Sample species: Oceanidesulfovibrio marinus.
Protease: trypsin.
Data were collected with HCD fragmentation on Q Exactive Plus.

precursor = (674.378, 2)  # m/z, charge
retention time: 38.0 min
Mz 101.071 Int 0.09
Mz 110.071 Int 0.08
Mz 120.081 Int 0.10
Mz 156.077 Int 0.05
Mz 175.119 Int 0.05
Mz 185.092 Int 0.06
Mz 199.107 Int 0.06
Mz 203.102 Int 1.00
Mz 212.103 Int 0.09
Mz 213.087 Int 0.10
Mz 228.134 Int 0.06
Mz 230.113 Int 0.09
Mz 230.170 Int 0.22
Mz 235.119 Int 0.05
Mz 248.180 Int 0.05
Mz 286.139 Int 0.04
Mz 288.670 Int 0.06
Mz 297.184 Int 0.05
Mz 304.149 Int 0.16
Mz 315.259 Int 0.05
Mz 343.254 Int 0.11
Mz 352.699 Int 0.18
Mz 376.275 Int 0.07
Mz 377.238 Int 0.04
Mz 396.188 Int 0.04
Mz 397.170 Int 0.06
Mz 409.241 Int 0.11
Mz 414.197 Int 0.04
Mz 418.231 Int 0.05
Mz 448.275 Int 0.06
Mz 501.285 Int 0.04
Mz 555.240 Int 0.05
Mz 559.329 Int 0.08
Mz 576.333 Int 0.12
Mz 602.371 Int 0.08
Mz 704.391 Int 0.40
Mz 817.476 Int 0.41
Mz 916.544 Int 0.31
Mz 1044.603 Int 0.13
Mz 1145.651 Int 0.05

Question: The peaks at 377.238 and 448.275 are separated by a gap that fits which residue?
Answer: Gap of 71.037 observed, consistent with residue mass 71.037 for alanine (A).

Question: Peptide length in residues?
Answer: It contains 10 residues.

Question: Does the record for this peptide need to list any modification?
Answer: Yes. Modification entry: a TMT 6/10/11-plex tag on the N-terminus.

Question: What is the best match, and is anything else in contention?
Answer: (tmt)-FAQQLVQTPS (secure)

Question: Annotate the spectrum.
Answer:
- y2, 203.102
- y3, 304.149
- b1, 377.238
- b2, 448.275
- b3, 576.333
- b4, 704.391
- b5, 817.476
- b6, 916.544
- b7, 1044.603
- b8, 1145.651
- y2-H2O, 185.092
- y3-H2O, 286.139
- y4-H2O, 414.197
- internal TP, 199.107
- internal QT-H2O, 212.103
- internal VQ, 228.134
- internal QT, 230.113
- imm(Q), 101.071
- imm(F), 120.081
- cleaved tag, 230.170

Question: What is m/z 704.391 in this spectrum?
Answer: m/z 704.391 = b4; the first 4 residues (FAQQ), charge 1+.